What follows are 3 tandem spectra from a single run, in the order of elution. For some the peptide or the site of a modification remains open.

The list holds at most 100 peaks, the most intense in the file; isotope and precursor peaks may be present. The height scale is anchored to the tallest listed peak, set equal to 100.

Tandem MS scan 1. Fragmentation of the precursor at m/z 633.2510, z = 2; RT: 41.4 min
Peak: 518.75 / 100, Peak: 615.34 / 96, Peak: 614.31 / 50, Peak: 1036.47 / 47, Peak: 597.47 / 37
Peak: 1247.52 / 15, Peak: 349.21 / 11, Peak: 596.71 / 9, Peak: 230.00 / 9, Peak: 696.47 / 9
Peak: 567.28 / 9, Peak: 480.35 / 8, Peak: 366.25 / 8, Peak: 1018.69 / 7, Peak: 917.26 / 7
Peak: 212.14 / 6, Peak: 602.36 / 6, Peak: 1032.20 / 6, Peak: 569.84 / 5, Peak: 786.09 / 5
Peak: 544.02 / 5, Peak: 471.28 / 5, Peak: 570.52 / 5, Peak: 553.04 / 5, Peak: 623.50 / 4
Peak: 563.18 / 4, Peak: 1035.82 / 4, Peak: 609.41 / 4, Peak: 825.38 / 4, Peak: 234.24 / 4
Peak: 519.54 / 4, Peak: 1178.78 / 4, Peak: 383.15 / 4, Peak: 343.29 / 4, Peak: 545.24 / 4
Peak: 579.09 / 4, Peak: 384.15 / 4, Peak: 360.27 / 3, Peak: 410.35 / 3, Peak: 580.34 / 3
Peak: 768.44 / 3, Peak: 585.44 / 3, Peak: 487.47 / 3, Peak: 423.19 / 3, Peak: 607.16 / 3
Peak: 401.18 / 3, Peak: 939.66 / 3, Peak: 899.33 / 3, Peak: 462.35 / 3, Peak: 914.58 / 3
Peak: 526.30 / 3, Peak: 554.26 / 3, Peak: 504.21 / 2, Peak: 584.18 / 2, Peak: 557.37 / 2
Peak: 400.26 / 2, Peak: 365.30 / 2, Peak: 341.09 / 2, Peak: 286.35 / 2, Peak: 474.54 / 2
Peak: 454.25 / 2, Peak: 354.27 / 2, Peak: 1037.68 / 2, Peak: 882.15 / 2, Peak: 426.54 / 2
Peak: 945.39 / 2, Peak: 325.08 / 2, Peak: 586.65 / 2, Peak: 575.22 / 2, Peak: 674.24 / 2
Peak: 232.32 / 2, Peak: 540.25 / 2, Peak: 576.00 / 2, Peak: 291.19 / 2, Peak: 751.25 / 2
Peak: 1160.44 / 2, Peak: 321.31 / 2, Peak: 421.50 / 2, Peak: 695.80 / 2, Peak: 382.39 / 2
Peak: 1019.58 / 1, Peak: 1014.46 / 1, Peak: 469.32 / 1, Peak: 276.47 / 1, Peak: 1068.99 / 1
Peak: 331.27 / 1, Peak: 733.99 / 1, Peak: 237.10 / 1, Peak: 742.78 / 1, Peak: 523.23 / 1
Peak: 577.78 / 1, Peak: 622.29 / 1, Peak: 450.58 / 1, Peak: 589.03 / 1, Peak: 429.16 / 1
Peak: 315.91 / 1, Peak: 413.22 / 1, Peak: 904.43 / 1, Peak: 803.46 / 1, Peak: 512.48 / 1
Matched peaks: [(234.24, "y2+ +SK"), (349.21, "y3+ +N[Deamidated]"), (480.35, "y4+ +M"), (696.47, "y6+ +SE"), (825.38, "y7+ +E"), (1036.47, "y9+ +PN"), (518.75, "y9++"), (230.00, "b2+ +DN"), (917.26, "b8+"), (1032.20, "b9+ +N[Deamidated]"), (212.14, "b2-H2O+"), (423.19, "b4-H2O+"), (553.04, "b5-NH3+"), (899.33, "b8-H2O+")]
Candidate: DNPNESEMN[Deamidated]SK - 99%
Modified residues: deamidation on N9
Precursor error: -0.2 ppm

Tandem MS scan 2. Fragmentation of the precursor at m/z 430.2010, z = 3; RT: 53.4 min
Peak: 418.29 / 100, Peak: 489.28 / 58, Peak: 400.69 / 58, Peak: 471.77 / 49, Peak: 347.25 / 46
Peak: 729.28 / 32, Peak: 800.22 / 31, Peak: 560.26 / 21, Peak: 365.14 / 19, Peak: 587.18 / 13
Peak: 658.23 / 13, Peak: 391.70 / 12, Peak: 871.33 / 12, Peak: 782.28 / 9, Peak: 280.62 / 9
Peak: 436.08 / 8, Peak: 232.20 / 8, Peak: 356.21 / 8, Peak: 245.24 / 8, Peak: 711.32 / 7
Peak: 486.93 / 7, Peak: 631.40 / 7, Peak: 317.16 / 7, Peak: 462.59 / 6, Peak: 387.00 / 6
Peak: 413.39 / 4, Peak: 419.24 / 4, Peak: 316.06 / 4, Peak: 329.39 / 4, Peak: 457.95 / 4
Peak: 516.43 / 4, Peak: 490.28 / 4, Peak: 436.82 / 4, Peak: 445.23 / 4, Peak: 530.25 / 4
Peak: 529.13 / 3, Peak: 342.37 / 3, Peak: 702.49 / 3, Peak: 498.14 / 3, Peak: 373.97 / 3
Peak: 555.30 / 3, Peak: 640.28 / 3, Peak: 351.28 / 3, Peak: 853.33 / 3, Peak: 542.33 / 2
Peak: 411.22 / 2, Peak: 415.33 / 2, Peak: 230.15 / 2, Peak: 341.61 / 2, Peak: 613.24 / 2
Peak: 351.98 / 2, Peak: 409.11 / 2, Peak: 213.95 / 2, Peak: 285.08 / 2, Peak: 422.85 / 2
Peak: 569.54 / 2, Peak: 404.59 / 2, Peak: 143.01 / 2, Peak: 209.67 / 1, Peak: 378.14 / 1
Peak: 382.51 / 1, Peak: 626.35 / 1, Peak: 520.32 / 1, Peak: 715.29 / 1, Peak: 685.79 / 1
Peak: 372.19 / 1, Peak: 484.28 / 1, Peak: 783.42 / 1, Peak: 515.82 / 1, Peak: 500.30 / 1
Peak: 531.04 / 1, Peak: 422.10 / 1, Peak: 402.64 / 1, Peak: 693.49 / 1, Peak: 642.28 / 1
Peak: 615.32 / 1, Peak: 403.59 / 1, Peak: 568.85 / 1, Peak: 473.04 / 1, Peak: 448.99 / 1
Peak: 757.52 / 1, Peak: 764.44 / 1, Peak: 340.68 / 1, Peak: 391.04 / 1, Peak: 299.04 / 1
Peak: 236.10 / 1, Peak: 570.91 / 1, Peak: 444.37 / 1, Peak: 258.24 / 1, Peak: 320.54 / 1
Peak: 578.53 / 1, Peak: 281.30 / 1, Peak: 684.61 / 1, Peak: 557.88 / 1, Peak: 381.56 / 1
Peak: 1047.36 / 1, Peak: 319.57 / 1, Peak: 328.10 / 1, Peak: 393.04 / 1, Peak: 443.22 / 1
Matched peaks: none made
Candidate: not identified

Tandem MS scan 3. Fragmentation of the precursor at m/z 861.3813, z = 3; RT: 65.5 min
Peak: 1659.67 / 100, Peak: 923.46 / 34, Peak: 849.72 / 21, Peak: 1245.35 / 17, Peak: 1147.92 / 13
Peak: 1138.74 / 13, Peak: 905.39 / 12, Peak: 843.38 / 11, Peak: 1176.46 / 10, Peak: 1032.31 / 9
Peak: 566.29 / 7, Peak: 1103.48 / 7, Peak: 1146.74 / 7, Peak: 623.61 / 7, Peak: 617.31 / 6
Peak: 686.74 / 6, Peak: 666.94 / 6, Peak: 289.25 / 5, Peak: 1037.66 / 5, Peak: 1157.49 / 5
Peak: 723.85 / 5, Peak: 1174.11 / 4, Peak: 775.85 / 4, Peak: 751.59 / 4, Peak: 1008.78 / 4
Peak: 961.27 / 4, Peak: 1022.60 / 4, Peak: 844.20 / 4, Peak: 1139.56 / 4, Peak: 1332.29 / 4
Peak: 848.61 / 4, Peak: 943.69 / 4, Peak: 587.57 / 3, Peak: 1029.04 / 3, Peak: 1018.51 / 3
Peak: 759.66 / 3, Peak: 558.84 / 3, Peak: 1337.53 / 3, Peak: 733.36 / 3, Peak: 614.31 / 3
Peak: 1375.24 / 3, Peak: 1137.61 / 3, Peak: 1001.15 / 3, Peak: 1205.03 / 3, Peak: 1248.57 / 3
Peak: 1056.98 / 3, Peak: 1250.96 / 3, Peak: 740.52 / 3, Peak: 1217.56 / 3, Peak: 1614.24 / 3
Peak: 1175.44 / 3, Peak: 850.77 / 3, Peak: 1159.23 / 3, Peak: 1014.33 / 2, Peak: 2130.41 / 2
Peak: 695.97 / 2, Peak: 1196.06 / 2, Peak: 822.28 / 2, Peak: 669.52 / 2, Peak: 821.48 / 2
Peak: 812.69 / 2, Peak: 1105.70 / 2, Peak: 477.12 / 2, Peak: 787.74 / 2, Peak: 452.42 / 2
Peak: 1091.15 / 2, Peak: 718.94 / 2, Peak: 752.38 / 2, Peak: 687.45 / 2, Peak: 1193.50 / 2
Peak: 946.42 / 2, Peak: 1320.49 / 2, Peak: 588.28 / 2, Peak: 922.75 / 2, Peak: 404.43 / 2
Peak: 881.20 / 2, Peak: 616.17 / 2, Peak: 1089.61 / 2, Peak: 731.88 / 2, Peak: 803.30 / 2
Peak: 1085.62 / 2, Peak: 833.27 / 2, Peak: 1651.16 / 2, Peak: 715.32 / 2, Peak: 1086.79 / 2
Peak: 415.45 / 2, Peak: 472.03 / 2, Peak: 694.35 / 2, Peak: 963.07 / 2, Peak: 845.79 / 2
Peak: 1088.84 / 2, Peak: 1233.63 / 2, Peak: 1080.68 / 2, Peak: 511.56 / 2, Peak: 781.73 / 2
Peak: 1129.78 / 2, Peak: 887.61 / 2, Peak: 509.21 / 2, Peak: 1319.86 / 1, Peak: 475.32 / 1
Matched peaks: [(289.25, "y3+ +GGR"), (452.42, "y4+ +Y"), (566.29, "y6+ +GG"), (923.46, "y10+"), (1022.60, "y11+ +V"), (1193.50, "y13+ +GN"), (1337.53, "y15+ +SG"), (669.52, "y15++"), (740.52, "y17++ +AA"), (775.85, "y18++ +A"), (617.31, "b8+"), (961.27, "b12+"), (1032.31, "b13+ +A"), (1103.48, "b14+ +A"), (1245.35, "b16+ +AA"), (666.94, "b17++ +S"), (723.85, "b19++ +GG"), (1659.67, "b21+ +NV"), (1037.66, "b26++"), (1147.92, "b28++ +GY"), (733.36, "y8-H2O+"), (905.39, "y10-H2O+"), (1175.44, "y13-H2O+"), (614.31, "b16-H2O++"), (821.48, "b21-H2O++"), (849.72, "b22-H2O++"), (1056.98, "b27-H2O++"), (1138.74, "b28-H2O++"), (1176.46, "y13-NH3+ or b29++")]
Candidate: FGSGGPGGDSAAAAAASGGNVGN[Deamidated]GQGGYGGR - 95%
Modified residues: deamidation on N23
Precursor error: +1.7 ppm

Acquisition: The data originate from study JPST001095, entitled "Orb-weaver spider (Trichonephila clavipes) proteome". The biological material was derived from Trichonephila clavipes. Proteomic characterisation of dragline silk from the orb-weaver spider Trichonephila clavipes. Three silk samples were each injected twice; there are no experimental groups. Sample conditions: material: dragline silk. The sample was digested using trypsin. The instrument in this experiment was LTQ Orbitrap. Low-resolution MS/MS; allow 0.5 m/z on fragment masses.